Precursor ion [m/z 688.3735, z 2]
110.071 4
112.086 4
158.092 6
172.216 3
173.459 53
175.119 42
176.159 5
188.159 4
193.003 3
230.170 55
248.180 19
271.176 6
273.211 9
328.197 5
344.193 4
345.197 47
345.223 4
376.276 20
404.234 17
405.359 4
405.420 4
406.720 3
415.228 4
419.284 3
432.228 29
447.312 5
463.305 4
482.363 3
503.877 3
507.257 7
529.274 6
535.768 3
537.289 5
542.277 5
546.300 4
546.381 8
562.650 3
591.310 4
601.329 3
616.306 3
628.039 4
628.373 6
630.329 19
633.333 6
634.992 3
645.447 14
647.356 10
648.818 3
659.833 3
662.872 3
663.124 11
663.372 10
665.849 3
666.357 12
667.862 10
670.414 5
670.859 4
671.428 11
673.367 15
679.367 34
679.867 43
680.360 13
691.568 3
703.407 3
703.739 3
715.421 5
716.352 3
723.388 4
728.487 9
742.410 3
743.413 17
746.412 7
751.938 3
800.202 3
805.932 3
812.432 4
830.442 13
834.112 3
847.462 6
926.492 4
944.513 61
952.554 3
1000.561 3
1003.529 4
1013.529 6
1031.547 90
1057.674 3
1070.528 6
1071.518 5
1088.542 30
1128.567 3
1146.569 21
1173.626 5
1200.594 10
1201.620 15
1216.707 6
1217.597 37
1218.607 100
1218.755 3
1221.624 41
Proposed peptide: (+229.16)-DSPTLSNSGIR
Match confidence: confident, 99%
Modified residues: a TMT 6/10/11-plex tag on the N-terminus
Molecular formula: C54[13C]4H99N16[15N]O21
Mass error: +1.3 ppm
Share of listed intensity explained: 49%
Bond coverage: 9 of 10
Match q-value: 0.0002
Source protein: Endoplasmic reticulum transmembrane helix translocase (ATP13A1, Q9HD20)
Species: Homo sapiens
Neutral mass: 1374.732 Da
Order not fixed by the main ion series: N7-S8
Marked peaks:
112.086	imm. R-NH3
158.092	y1-NH3
175.119	y1
230.170	cleaved tag
271.176	y2-NH3
328.197	y3-NH3
345.197	b1
345.223	y3
404.234	a2
415.228	y4-NH3
432.228	b2
546.300	y5
616.306	y6-NH3
630.329	b4
633.333	y6
679.367	p-H2O^2
679.867	p-H2O^2 iso1
715.421	a5
743.413	b5
746.412	y7
812.432	b6-H2O
830.442	b6
847.462	y8
944.513	y9
1031.547	y10
1070.528	b9-H2O
1071.518	b9-NH3
1088.542	b9
1173.626	a10
1201.620	b10

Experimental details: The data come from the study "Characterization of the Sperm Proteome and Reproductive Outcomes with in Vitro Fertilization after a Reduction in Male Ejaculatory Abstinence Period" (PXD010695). Organism(s): Homo sapiens. Sample conditions: material: sperm from semen; clinical group: normal. Digest: trypsin. Which instrument and fragmentation? Orbitrap Fusion and HCD.